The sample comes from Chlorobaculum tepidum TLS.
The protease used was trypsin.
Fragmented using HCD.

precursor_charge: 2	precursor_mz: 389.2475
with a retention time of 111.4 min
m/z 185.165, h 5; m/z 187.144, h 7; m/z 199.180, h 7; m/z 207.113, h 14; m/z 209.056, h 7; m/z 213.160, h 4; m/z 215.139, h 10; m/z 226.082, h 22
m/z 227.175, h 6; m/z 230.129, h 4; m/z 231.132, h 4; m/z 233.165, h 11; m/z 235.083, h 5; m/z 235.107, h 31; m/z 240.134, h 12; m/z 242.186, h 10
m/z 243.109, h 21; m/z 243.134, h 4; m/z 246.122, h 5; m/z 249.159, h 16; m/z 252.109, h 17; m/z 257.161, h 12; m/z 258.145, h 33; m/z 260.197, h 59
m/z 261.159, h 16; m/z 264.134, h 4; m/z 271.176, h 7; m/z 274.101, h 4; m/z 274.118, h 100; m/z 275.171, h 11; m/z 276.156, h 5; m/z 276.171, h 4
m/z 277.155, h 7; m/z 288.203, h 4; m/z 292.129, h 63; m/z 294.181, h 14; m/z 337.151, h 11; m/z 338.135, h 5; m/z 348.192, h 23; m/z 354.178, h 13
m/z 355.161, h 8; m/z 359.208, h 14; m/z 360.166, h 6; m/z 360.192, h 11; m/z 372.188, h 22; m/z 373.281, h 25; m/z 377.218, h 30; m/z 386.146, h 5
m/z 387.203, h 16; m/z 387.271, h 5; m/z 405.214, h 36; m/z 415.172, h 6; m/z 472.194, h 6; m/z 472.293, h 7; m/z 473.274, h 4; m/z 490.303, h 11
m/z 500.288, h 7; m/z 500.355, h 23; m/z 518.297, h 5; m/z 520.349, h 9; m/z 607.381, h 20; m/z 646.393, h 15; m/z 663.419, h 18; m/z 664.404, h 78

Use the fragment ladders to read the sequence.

The precursor's neutral mass is 776.480 Da, given m/z 389.2475 and charge 2+.

y series read C-terminus first; origin at water plus a proton (19.018):
y2 260.197: +241.179 = possibly K + L/I (order not shown)
y3 373.281: +113.084 = L/I
y4 520.349: +147.068 = F
y5 607.381: +87.032 = S
y6 664.404: +57.023 = G
Last y ion to MH+: 113.08 = L/I

With a proton (1.007) as the starting point, the b ladder from the N-terminus reads:
b? 258.145: +257.138 = possibly E + K, or R + T (order not shown)
b? 405.214: +147.069 = F
b? 518.297: +113.083 = L/I
MH+ minus water minus the last b ion: 241.18 = possibly K + L/I (order not shown)

These steps get as far as LGSFL<241.179>, leaving the gaps open. L is written for L/I.

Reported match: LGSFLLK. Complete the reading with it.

The gap of 241.179 is LK, calculated 241.179.
The whole peptide comes to 776.480 Da, against 776.480 measured.

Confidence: firm
Explained peaks:
ion	m/z
int. GSF-H2O	274.118
y6+	664.404
int. GSF	292.129
y2+	260.197
b4+	405.214
b3+	258.145
a4+	377.218
y3+	373.281
int. SFL	348.192
y5+	607.381
b4-H2O+	387.203
y6-H2O+	646.393
b3-H2O+	240.134
a5+	490.303
y2-H2O+	242.186
y4+	520.349
b5-H2O+	500.288
b5+	518.297